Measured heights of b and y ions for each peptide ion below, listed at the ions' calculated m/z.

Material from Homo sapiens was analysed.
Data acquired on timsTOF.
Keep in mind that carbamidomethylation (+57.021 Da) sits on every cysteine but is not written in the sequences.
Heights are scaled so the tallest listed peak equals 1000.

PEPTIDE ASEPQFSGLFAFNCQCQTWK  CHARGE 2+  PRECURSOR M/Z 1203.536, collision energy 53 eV
333.192, 1000 <y2>
513.230, 730 <b5>
660.299, 686 <b6>
722.329, 569 <y5>
747.331, 299 <b7>
850.388, 380 <y6>
917.436, 299 <b9>
1124.461, 146 <y8>
1135.542, 365 <b11>
1342.567, 80 <y10>

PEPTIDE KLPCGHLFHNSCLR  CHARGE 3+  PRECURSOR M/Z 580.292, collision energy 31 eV
393.687, 458 <y6^2+>
535.266, 358 <y4>
592.293, 274 <y9^2+>
620.804, 332 <y10^2+>
649.309, 853 <y5>
700.819, 800 <y11^2+>
726.337, 411 <b12^2+>
749.346, 1000 <y12^2+>
786.368, 479 <y6>
805.888, 305 <y13^2+>
933.436, 163 <y7>
953.503, 200 <b8>
1046.520, 363 <y8>
1183.579, 347 <y9>
1240.600, 263 <y10>
1400.631, 47 <y11>

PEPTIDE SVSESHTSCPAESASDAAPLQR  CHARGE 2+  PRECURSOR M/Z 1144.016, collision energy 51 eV
513.314, 433 <y4>
627.273, 269 <b6>
655.389, 298 <y6>
728.321, 398 <b7>
770.416, 497 <y7>
857.448, 146 <y8>
975.384, 187 <b9>
1143.474, 240 <b11>
1144.559, 1000 <y11>
1215.596, 211 <y12>
1312.649, 152 <y13>

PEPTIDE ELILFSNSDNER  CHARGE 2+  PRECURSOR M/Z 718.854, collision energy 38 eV
243.134, 155 <b2>
304.162, 159 <y2>
356.218, 809 <b3>
418.204, 289 <y3>
469.302, 141 <b4>
533.231, 264 <y4>
616.370, 111 <b5>
620.263, 223 <y5>
703.403, 61 <b6>
734.306, 420 <y6>
821.338, 1000 <y7>
968.407, 848 <y8>
1081.491, 536 <y9>
1133.547, 50 <b10>
1194.575, 150 <y10>

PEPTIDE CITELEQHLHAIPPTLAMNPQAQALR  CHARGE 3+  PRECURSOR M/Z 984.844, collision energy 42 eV
558.336, 134 <y5>
617.296, 140 <b5>
666.822, 281 <b11^2+>
723.364, 1000 <b12^2+>
754.406, 713 <y14^2+>
783.447, 299 <y7>
897.490, 329 <y8>
1445.721, 348 <b12>
1507.805, 250 <y14>

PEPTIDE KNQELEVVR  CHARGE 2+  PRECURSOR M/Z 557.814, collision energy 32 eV
274.187, 172 <y2>
371.204, 367 <b3>
373.256, 728 <y3>
500.246, 633 <b4>
502.298, 829 <y4>
615.382, 314 <y5>
742.373, 266 <b6>
744.425, 509 <y6>
841.441, 278 <b7>
872.484, 1000 <y7>
986.527, 657 <y8>

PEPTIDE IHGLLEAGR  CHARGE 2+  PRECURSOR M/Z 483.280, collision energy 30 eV
251.150, 914 <b2>
303.178, 633 <y3>
308.172, 562 <b3>
545.304, 508 <y5>
658.388, 211 <y6>
715.410, 1000 <y7>
852.469, 680 <y8>

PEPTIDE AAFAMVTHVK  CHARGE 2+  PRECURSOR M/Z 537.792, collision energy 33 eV
290.150, 619 <b3>
361.187, 812 <b4>
383.240, 469 <y3>
484.288, 406 <y4>
492.228, 556 <b5>
583.356, 706 <y5>
591.296, 400 <b6>
692.344, 194 <b7>
714.397, 519 <y6>
785.434, 1000 <y7>
932.502, 587 <y8>
1003.539, 256 <y9>

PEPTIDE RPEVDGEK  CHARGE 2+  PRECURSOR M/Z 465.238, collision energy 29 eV
254.161, 55 <b2>
276.155, 226 <y2>
333.177, 521 <y3>
383.204, 438 <b3>
448.204, 105 <y4>
482.272, 226 <b4>
547.272, 240 <y5>
597.299, 861 <b5>
654.321, 1000 <b6>
676.315, 169 <y6>
773.368, 126 <y7>
783.363, 632 <b7>

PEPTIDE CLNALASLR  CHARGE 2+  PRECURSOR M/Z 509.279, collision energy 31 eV
274.122, 531 <b2>
288.203, 267 <y2>
375.235, 290 <y3>
388.165, 134 <b3>
446.272, 328 <y4>
459.202, 252 <b4>
559.356, 324 <y5>
630.393, 378 <y6>
744.436, 1000 <y7>
843.439, 187 <b8>
857.520, 252 <y8>